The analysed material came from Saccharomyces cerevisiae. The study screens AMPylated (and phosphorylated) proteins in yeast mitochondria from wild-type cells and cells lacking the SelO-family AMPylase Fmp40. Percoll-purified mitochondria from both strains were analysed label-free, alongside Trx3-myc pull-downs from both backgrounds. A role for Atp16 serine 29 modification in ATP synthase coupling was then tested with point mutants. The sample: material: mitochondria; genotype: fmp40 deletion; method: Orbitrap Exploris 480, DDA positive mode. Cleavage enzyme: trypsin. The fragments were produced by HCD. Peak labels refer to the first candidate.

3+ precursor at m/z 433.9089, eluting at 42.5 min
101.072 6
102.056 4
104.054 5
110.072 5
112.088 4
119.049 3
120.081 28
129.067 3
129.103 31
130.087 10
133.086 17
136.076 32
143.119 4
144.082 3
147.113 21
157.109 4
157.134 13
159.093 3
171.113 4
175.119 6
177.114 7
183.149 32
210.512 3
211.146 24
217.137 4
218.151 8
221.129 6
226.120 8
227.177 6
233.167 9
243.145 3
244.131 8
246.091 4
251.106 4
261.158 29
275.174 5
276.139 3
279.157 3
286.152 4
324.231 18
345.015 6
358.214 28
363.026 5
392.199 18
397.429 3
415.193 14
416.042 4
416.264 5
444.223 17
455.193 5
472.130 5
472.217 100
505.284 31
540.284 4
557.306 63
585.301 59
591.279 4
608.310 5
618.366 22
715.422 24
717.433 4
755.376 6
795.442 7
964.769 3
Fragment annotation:
ion	m/z
y_1	147.113
y_2	261.158
y_3	392.199
y_4	505.284
y_5	618.366
y_6	715.422
y_6++	358.214
b_2	286.152
b_3	415.193
b_4	472.217
b_5	585.301
b_7	795.442
y_1-H2O	129.103
y_1-NH3	130.087
y_2-H2O	243.145
y_2-NH3	244.131
b_4-NH3	455.193
a_4	444.223
a_5	557.306
internal GI-CO	143.119
internal GI	171.113
internal IP-CO	183.149
internal IP	211.146
internal LL	227.177
internal MN	246.091
internal IPL	324.231
imm. E	102.056
imm. M	104.054
imm. R-NH3	112.088
Assignment: REEGIPLLMNK
ID confidence: high, 99%
Formula: C56H98N16O17S
Monoisotopic mass: 1298.7017 Da
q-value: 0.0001
From protein: Probable 2-methylcitrate dehydratase (PDH1, Q12428)
Residues: 463-473
Species: Saccharomyces cerevisiae
Observed mass: 1298.705 Da
Order not shown by the fragments: R1-E2